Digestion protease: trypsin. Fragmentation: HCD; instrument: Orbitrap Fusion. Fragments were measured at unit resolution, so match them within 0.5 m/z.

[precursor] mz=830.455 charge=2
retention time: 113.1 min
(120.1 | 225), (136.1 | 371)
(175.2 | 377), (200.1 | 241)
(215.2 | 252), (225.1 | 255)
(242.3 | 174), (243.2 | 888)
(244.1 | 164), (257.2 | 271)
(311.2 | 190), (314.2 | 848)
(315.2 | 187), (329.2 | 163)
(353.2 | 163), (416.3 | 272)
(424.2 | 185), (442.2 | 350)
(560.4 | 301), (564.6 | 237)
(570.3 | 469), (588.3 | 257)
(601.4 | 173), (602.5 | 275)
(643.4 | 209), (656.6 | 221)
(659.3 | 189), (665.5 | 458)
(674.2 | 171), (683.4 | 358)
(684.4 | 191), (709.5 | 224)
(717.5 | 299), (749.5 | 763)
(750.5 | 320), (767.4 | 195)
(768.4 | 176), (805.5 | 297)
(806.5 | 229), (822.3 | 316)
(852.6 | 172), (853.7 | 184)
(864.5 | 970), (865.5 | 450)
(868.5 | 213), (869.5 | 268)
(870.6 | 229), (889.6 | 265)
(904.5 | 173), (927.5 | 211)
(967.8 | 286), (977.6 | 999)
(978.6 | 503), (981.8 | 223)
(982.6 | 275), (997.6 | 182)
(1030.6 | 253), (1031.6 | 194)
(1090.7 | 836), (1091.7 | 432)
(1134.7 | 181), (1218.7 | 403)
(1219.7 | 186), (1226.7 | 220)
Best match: [+27.9949]-TLAQQLIDFGEIKR
ID confidence: leaning, 80%
Lower-ranked matches: T[+27.9949]LAQQLIDFGEIKR [doubtful, 10%]
Measured neutral mass: 1658.895 Da
Peak assignments (top candidate): y1+ (175.2), y3+ (416.3), y5+ (602.5), y6+ (749.5), y7+ (864.5), y8+ (977.6), y9+ (1090.7), y10+ (1218.7), y12++ (709.5), b2+ (243.2), b3+ (314.2), b4+ (442.2), b5+ (570.3), b6+ (683.4), b2-H2O+ (225.1), b4-H2O+ (424.2), b6-H2O+ (665.5), b11-H2O+ (1226.7), a2+ (215.2), a9+ (1030.6), imm F (120.1), b6+ 13C (684.4), y6+ 13C (750.5), y7+ 13C (865.5), y8+ 13C (978.6), y9+ 13C (1091.7), y10+ 13C (1219.7)